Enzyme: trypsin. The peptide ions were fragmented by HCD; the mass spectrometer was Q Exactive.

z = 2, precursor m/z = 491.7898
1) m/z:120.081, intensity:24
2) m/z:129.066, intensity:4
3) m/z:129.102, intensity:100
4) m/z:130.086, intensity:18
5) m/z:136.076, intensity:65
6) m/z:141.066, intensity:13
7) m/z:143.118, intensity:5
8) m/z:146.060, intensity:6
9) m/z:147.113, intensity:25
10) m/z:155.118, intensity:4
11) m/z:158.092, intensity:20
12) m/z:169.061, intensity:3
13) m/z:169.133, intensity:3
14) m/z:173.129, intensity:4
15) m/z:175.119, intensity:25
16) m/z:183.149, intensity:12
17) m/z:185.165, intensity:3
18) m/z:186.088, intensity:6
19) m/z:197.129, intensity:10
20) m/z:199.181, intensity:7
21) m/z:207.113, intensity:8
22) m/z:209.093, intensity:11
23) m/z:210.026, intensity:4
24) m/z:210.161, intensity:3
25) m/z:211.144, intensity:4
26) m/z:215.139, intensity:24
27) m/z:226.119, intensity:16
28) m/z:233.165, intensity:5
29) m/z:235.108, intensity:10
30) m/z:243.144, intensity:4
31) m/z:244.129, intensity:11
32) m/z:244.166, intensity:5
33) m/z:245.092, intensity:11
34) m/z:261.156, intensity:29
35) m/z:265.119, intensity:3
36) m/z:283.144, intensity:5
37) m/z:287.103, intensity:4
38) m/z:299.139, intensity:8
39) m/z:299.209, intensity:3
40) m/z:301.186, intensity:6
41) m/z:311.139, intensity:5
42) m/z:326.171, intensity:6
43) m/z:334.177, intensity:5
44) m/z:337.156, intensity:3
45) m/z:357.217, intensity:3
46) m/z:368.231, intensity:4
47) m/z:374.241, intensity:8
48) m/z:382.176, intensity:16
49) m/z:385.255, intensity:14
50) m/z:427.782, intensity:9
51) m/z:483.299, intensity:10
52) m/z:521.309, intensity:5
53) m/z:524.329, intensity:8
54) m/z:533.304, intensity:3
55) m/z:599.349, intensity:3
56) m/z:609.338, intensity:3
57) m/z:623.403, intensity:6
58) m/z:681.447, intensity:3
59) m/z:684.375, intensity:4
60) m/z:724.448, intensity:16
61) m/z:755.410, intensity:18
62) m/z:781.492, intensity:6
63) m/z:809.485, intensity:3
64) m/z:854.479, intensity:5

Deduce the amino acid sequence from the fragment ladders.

The precursor sits at m/z 491.7898 with charge 2+, so the neutral mass is 981.565 Da.

y series, read from the C-terminus, starting from water plus a proton (19.018):
y1 147.113: +128.095 = K
y2 261.156: +114.043 = N
y3 374.241: +113.085 = L/I
y4 521.309: +147.068 = F
y5 684.375: +163.066 = Y
y6 755.410: +71.035 = A
y7 854.479: +99.069 = V
Subtract the last y ion from the whole peptide (MH+): 128.09 = K

b-ion series, N-terminus onward, starting at 1.007 (a proton):
b ion 299.209: +298.202 = residues not identified by this step
b ion 609.338: +310.129 = perhaps F + Y (order unknown)
The gap from the last b ion to the whole peptide (MH+, less water) is 355.22, which corresponds to residues not identified by this step

Spectrum assigned to KVAYFINK (calc. 981.565 Da). The masses do not tell L from I, so that choice is not read from the ladders.

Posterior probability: 99%
Peak annotations:
129.102 → y1-H2O
136.076 → imm Y
261.156 → y2
147.113 → y1
120.081 → imm F
130.086 → y1-NH3
755.410 → y6
382.176 → int(AYF)
244.129 → y2-NH3
374.241 → y3
521.309 → y4
854.479 → y7
334.177 → y5-NH3(2+)
211.144 → b2-NH3
243.144 → y2-H2O
684.375 → y5
609.338 → b5
210.161 → b2-H2O
357.217 → y3-NH3
299.209 → b3